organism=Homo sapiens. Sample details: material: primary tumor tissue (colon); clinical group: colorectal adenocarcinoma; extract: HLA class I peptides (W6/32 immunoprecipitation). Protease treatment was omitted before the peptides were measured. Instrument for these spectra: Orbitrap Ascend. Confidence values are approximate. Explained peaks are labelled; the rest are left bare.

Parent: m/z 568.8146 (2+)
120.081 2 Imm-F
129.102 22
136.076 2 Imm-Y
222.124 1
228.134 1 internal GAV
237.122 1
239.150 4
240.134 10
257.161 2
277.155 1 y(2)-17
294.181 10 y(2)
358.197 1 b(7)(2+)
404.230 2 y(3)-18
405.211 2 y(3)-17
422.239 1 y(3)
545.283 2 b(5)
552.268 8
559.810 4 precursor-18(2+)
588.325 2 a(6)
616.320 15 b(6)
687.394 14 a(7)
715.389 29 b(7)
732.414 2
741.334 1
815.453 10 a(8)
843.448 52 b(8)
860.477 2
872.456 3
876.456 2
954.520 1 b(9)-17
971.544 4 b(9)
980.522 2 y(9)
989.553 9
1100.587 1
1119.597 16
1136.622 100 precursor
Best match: RPYAGAVQKF, near certain, 99%
Modifications: none; Molecular formula: C53H81N15O13; Monoisotopic mass: 1135.6138 Da; Intensity explained: 76%; Cleavages seen: 6 of 9; Species: Homo sapiens; Residues whose order the peaks leave open: P2-G5